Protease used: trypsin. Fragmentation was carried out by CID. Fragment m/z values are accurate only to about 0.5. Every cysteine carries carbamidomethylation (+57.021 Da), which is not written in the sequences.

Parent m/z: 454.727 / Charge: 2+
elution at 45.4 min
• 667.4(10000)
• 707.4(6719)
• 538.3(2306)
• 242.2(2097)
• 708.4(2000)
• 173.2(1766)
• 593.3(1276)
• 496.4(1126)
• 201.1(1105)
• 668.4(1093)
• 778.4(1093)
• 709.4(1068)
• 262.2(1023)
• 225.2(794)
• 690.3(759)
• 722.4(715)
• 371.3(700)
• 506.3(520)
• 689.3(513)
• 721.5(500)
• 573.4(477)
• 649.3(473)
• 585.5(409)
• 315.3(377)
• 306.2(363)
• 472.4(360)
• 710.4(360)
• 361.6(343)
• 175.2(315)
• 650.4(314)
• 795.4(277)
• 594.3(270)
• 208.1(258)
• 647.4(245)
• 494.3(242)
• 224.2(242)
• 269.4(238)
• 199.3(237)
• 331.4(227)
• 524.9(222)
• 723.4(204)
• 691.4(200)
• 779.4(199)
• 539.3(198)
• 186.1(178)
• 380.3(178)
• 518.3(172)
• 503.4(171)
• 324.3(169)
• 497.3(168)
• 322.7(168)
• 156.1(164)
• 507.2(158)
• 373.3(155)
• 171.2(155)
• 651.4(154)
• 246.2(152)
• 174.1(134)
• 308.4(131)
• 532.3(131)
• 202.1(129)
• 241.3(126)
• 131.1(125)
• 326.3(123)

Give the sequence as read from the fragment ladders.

Precursor at m/z 454.727 and 2+, hence neutral mass 907.439 Da.

The y ladder begins at 19.018 (water plus a proton) and is read from the C-terminus:
y1 175.2: +156.2 = R
y2 262.2: +87.0 = S
y4 538.3: +276.1 = tentatively E + F, or E + M(+15.99), or L/I + Y, order unknown
y5 667.4: +129.1 = E
y6 795.4: +128.0 = K/Q
Mass difference, last y ion to MH+: 113.0 = L/I

b ions in order from the N-terminus, measured from a proton (1.007):
b2 242.2: +241.2 = tentatively K/Q + L/I, order unknown
b3 371.3: +129.1 = E
b5 647.4: +276.1 = tentatively E + F, or E + M(+15.99), or L/I + Y, order unknown
From the last b ion to the whole peptide (MH+ - H2O): 243.0 = tentatively D + K/Q, or E + N, or G + W, or R + S, order unknown

Partial sequence: L(K/Q)E[276.1]SR. Leu and Ile weigh the same, so both are written L.

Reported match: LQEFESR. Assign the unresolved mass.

FE accounts for the 276.1 gap (calc. 276.111).
Peptide mass: 907.440 Da (calculated).

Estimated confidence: 0.99
Assignments: 175.2 (y1); 224.2 (b2-H2O); 225.2 (b2-NH3); 242.2 (b2); 262.2 (y2); 371.3 (b3); 538.3 (y4); 539.3 (y4 M+1); 647.4 (b5); 649.3 (y5-H2O); 667.4 (y5); 668.4 (y5 M+1); 778.4 (y6-NH3); 779.4 (y6-NH3 M+1); 795.4 (y6)